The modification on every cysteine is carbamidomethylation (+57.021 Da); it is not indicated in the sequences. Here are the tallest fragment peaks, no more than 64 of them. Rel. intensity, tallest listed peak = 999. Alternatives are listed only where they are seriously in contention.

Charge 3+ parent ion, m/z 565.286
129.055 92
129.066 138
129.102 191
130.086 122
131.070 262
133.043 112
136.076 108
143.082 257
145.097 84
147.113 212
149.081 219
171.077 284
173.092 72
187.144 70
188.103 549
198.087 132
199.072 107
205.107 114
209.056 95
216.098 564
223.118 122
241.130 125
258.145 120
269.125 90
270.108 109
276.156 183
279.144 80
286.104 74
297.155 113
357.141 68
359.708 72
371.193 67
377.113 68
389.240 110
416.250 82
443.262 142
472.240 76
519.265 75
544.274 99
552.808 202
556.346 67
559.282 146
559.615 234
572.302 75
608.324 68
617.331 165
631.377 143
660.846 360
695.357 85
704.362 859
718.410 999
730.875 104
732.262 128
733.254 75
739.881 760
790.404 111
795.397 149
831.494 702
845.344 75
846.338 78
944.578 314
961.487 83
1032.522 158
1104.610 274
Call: NTASSECLISNKIEK (very strong)
Mods: only the fixed ones | Elemental formula: C69H120N20O27S | Monoisotopic mass: 1692.8352 Da | Cleavages seen: 13 of 14 | Residues the ladder does not order: N11-K12
Fragment annotation: 147.113: y1; 276.156: y2; 389.240: y3; 631.377: y5; 718.410: y6; 359.708: y6 2+; 831.494: y7; 416.250: y7 2+; 944.578: y8; 1104.610: y9; 552.808: y9 2+; 617.331: y10 2+; 660.846: y11 2+; 704.362: y12 2+; 739.881: y13 2+; 790.404: y14 2+; 216.098: b2; 129.102: y1-H2O; 130.086: y1-NH3; 258.145: y2-H2O; 608.324: y10-H2O 2+; 695.357: y12-H2O 2+; 730.875: y13-H2O 2+; 198.087: b2-H2O; 199.072: b2-NH3; 269.125: b3-H2O; 270.108: b3-NH3; 357.141: b4-NH3; 732.262: b7-H2O; 845.344: b8-H2O; 846.338: b8-NH3; 188.103: a2; 559.282: prec-H2O 3+; 559.615: prec-NH3 3+; 145.097: internal TA-CO; 173.092: internal TA; 377.113: internal SEC; 443.262: internal ISNK; 133.043: imm. C(cam); 733.254: b7-H2O isotope

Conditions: Taxonomy: Plasmodium berghei anka. Recorded for this sample: strain: ANKA; material: gametocytes; extract: anti-HA co-immunoprecipitation.